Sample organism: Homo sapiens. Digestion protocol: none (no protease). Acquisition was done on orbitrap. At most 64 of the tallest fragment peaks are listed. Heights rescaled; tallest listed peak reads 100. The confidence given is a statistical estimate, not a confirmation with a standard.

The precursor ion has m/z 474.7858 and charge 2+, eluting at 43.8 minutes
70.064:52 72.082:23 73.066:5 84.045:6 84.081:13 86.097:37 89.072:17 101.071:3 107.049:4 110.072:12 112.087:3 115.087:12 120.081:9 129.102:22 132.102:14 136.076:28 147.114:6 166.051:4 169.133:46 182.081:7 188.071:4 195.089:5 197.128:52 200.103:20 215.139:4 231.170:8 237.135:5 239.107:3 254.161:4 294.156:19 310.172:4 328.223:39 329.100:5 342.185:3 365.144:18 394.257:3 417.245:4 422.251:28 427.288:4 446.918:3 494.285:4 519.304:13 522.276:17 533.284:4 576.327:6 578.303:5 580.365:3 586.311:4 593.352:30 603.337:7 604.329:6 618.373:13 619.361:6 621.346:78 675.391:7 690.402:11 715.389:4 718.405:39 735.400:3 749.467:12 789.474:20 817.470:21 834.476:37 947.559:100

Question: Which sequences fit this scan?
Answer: AQKGHVPVL [firm]

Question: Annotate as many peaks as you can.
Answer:
  621.346 b6
  70.064 immonium P
  328.223 y3
  718.405 b7
  86.097 immonium L/I
  593.352 a6
  422.251 int. KGHV
  72.082 immonium V
  817.470 b8
  789.474 a8
  200.103 b2
  294.156 int. GHV
  522.276 b5
  132.102 y1
  84.081 immonium K-NH3
  749.467 y7
  110.072 immonium H
  690.402 a7
  231.170 y2
  603.337 b6-H2O
  84.045 immonium Q-NH3
  494.285 a5
  427.288 y4
  101.071 immonium Q

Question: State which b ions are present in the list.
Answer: b2, b5, b6, b7 and b8.

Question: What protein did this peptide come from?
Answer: Ankyrin repeat and death domain-containing protein 1A (ANKDD1A, Q495B1), residues 132 to 140.

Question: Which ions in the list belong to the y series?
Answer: y1, y2, y3, y4 and y7.

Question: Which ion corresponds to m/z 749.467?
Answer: At m/z 749.467: y7, corresponding to the last 7 residues (KGHVPVL), charge 1+.